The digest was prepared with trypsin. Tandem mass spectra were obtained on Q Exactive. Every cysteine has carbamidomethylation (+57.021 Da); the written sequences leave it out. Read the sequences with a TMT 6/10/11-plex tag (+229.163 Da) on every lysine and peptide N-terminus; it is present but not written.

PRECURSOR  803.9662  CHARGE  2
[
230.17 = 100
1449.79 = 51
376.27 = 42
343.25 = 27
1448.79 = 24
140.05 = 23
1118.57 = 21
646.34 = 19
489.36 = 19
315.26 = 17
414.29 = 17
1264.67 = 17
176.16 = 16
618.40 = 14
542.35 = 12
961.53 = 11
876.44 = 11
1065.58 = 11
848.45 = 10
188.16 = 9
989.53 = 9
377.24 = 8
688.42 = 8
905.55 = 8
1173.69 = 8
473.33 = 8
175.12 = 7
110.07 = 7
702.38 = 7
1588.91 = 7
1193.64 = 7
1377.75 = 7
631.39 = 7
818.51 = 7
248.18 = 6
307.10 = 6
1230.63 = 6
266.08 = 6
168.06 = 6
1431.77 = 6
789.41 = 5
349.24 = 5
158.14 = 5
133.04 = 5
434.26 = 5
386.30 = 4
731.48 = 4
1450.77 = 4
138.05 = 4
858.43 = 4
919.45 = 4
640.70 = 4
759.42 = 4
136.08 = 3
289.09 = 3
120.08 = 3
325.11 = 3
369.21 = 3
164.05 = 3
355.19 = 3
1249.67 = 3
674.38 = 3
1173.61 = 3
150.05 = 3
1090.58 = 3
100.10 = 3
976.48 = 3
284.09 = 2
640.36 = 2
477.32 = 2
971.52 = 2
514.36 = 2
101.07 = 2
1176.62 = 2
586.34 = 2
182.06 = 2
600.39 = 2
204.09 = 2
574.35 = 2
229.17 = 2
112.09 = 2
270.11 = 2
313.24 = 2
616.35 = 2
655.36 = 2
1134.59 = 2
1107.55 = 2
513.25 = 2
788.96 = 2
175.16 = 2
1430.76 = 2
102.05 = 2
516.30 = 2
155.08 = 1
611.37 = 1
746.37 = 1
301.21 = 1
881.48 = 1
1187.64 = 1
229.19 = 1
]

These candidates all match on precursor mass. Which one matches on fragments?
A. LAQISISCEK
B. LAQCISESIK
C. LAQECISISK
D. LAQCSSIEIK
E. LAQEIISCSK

Option D: LAQCSSIEIK.

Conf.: 99%
Fragment matches:
ion	m/z
imm Q	101.07
imm E	102.05
imm C(cam)	133.04
intact tag	230.17
a1	315.26
b1	343.25
y1	376.27
a2	386.30
b2	414.29
y2	489.36
a3	514.36
b3	542.35
y3-H2O	600.39
y3	618.40
a4	674.38
b4	702.38
y4	731.48
b5	789.41
y5	818.51
a6	848.45
b6-H2O	858.43
b6	876.44
y6	905.55
a7	961.53
b7-H2O	971.52
b7	989.53
y7	1065.58
a8	1090.58
b8	1118.57
y8-NH3	1176.62
y8	1193.64
y9	1264.67